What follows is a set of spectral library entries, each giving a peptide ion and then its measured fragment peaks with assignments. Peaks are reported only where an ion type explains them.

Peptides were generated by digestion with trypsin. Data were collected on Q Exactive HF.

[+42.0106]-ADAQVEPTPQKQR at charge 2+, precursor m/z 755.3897
175.119	17	y1+
187.071	9	internal DA
199.107	4	internal PT
200.103	17	internal AQ
226.119	6	internal PQ
229.082	36	b2+
272.124	25	a3+
300.119	73	b3+
303.177	17	y2+
315.129	15	internal DAQ
354.215	5	internal PQK
410.169	6	b4-H2O+
428.177	25	b4+
431.270	5	y3+
527.246	9	b5+
639.358	7	y5-NH3+
656.383	24	y5+
837.453	5	y7-NH3+
854.483	100	y7+
983.524	38	y8+
1082.593	27	y9+
1193.623	4	y10-NH3+
1210.649	7	y10+
Posterior probability: 99%

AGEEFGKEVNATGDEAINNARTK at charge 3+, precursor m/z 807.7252
120.080	16	F immonium
129.066	26	b2+
129.102	50	y1-H2O+
159.076	9	internal TG
186.124	14	internal GK
187.070	21	internal GE
245.076	10	internal DE
258.108	32	b3+
274.102	12	internal TGD
302.097	9	internal GDE
316.112	23	internal GEE
387.150	20	b4+
404.259	9	y3+
462.235	10	internal EFGK
475.299	16	y4+
534.216	9	b5+
589.341	24	y5+
686.357	22	y6-NH3+
703.382	100	y6+
719.336	9	b7+
799.435	11	y7-NH3+
816.468	53	y7+
848.381	14	b8+
870.469	10	y8-NH3+
887.508	38	y8+
947.440	19	b9+
998.525	9	y9-H2O+
999.513	9	y9-NH3+
1016.545	23	y9+
1061.491	14	b10+
1132.528	12	b11+
1188.590	34	y11+
1289.638	14	y12+
Posterior probability: 99%